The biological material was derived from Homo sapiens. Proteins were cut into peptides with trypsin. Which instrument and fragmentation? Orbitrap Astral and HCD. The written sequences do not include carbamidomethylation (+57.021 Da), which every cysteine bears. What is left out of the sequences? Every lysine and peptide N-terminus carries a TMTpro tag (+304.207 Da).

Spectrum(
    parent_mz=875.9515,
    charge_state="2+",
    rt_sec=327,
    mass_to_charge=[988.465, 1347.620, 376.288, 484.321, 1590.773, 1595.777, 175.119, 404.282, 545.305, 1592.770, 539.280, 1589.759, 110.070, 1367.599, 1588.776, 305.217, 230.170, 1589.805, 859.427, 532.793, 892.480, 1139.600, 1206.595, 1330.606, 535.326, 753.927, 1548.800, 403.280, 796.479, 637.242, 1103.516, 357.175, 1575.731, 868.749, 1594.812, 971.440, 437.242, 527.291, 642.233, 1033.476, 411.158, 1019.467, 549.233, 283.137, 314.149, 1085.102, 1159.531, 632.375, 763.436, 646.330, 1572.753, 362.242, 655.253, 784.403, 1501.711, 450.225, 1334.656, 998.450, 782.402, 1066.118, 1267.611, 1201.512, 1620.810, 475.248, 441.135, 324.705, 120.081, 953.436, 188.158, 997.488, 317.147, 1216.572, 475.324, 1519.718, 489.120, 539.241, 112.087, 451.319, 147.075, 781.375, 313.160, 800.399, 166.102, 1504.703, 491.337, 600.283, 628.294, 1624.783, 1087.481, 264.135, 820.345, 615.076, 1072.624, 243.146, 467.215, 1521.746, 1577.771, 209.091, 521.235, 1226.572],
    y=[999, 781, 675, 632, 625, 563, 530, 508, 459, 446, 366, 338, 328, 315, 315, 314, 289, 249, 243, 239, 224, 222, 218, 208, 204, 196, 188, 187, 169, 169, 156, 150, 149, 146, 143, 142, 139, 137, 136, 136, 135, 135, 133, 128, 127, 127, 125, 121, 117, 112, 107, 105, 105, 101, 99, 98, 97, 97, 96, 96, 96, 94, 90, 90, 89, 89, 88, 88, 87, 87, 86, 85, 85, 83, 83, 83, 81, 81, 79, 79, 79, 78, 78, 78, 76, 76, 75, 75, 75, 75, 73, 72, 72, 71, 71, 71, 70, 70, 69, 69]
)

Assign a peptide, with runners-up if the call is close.
VMLDEQGEQLER, firm, 99%

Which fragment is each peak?
- y1, 175.119
- y4, 545.305
- y7, 859.427
- y8, 988.465
- y9, 1103.516
- y10, 1216.572
- y11, 1347.620
- b1, 404.282
- b2, 535.326
- b4, 763.436
- b5, 892.480
- b8, 1206.595
- b9, 1334.656
- y4-H2O, 527.291
- y8-NH3, 971.440
- y10-NH3^2, 600.283
- y11-NH3, 1330.606
- a1, 376.288
- imm. R-NH3, 112.087
- whole tag, 305.217

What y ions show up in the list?
y1, y4, y7, y8, y9, y10 and y11.

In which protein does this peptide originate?
Synaptosomal-associated protein 25 (SNAP25, P60880), residues 48 to 59.

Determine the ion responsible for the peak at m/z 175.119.
m/z 175.119 represents y1, namely the last residue (R), charge 1+.

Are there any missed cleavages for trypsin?
No.